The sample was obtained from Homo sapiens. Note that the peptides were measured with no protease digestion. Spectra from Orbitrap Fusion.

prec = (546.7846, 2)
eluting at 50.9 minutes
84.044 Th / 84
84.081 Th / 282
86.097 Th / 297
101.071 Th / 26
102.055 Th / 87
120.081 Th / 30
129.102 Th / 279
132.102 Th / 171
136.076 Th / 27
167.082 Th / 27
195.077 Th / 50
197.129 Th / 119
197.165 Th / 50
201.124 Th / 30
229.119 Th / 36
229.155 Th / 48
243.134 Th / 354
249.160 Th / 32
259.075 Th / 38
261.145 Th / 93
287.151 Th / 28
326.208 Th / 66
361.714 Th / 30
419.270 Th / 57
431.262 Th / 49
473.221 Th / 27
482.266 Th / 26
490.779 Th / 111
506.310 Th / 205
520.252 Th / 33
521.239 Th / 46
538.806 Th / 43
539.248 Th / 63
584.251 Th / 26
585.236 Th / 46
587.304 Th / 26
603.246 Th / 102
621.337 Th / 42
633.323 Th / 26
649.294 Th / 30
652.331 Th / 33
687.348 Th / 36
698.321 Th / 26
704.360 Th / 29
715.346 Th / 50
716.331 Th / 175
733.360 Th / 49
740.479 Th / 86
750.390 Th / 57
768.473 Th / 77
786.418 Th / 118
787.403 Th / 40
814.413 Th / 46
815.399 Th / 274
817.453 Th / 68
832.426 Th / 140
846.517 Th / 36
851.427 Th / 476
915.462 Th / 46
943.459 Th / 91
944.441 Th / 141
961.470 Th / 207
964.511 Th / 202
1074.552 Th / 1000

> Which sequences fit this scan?
QM[Oxidation]SKELVEL (confidence 0.99)

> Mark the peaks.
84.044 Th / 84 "imm E-18"
84.081 Th / 282 "imm K-17"
86.097 Th / 297 "imm L/I"
101.071 Th / 26 "a1"
102.055 Th / 87 "imm E"
120.081 Th / 30 "unknown"
129.102 Th / 279 "unknown"
132.102 Th / 171 "y1"
136.076 Th / 27 "unknown"
167.082 Th / 27 "unknown"
195.077 Th / 50 "unknown"
197.129 Th / 119 "unknown"
197.165 Th / 50 "unknown"
201.124 Th / 30 "unknown"
229.119 Th / 36 "unknown"
229.155 Th / 48 "unknown"
243.134 Th / 354 "y2-18"
249.160 Th / 32 "unknown"
259.075 Th / 38 "b2-17"
261.145 Th / 93 "y2"
287.151 Th / 28 "unknown"
326.208 Th / 66 "unknown"
361.714 Th / 30 "unknown"
419.270 Th / 57 "unknown"
431.262 Th / 49 "unknown"
473.221 Th / 27 "b4-18"
482.266 Th / 26 "unknown"
490.779 Th / 111 "unknown"
506.310 Th / 205 "unknown"
520.252 Th / 33 "unknown"
521.239 Th / 46 "unknown"
538.806 Th / 43 "unknown"
539.248 Th / 63 "unknown"
584.251 Th / 26 "unknown"
585.236 Th / 46 "unknown"
587.304 Th / 26 "unknown"
603.246 Th / 102 "b5-17"
621.337 Th / 42 "unknown"
633.323 Th / 26 "unknown"
649.294 Th / 30 "unknown"
652.331 Th / 33 "unknown"
687.348 Th / 36 "unknown"
698.321 Th / 26 "unknown"
704.360 Th / 29 "unknown"
715.346 Th / 50 "b6-18"
716.331 Th / 175 "b6-17"
733.360 Th / 49 "b6"
740.479 Th / 86 "unknown"
750.390 Th / 57 "unknown"
768.473 Th / 77 "unknown"
786.418 Th / 118 "unknown"
787.403 Th / 40 "unknown"
814.413 Th / 46 "b7-18"
815.399 Th / 274 "b7-17"
817.453 Th / 68 "unknown"
832.426 Th / 140 "b7"
846.517 Th / 36 "unknown"
851.427 Th / 476 "unknown"
915.462 Th / 46 "unknown"
943.459 Th / 91 "b8-18"
944.441 Th / 141 "b8-17"
961.470 Th / 207 "b8"
964.511 Th / 202 "y8"
1074.552 Th / 1000 "unknown"

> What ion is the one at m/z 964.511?
Peak at m/z 964.511, assigned y8: the last 8 residues (MSKELVEL), charge 1+.

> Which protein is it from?
Chromosome-associated kinesin KIF4A (KIF4A, O95239), residues 521 to 529.

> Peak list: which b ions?
b6, b7 and b8.